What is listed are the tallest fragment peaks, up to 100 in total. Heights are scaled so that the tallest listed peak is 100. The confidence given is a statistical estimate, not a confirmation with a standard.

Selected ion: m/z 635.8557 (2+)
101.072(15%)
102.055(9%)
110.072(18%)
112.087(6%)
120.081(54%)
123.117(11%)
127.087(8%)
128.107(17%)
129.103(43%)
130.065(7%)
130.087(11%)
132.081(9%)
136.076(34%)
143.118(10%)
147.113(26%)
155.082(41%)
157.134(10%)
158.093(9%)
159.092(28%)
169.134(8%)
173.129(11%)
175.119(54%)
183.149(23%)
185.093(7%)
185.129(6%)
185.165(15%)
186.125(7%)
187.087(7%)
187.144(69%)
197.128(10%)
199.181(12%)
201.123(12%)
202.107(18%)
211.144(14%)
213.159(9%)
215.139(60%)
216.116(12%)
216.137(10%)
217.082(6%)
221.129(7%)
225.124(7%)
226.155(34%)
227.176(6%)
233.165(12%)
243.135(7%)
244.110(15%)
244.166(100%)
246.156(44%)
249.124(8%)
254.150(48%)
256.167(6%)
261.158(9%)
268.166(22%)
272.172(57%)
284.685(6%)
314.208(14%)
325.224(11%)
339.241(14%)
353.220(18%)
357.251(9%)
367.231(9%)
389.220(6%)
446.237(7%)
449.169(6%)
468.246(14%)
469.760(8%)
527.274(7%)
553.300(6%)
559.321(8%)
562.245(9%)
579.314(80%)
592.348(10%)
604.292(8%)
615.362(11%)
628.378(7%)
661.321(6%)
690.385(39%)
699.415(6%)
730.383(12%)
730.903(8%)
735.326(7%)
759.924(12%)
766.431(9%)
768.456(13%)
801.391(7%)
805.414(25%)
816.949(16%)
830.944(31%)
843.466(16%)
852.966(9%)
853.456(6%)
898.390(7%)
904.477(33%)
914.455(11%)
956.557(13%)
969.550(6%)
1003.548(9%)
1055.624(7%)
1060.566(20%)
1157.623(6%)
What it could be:
  IPGVVDGEFLPK (confidence 99%)
Modifications: none
Formula: C60H95N13O17
Mass error: -0.0 ppm
Cleavages seen: 9 of 11
Observed mass: 1269.697 Da
Peptide ends: one end was not made by the enzyme
Fragment ions: y1 147.113, y2 244.166, y3 357.251, y6 690.385, y7 805.414, y8 904.477, y9 1003.548, y10 1060.566, y11 1157.623, y11++ 579.314, b2 211.144, b3 268.166, b4 367.231, b9 914.455, y1-H2O 129.103, y1-NH3 130.087, y2-H2O 226.155, y3-H2O 339.241, a2 183.149, internal PGV 254.150, internal GVV 256.167, internal PGVV 353.220, internal DGEF 449.169, internal PGVVD 468.246, imm(E) 102.055, imm(F) 120.081

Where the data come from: Sample organism: Mus musculus. Jejunum enterocyte lysates (Triton X-100/NP40); lactose-agarose pull-down with on-bead trypsin/LysC digestion, or Gal3-His Ni-NTA pull-down, SDS-PAGE band, in-gel digestion, StageTip desalting; nanoLC-MS/MS on Q Exactive HF-X or Orbitrap Fusion. Recorded for this sample: strain: C57BL/6; material: jejunum enterocytes. For digestion, trypsin was used. Fragment ions were generated by HCD.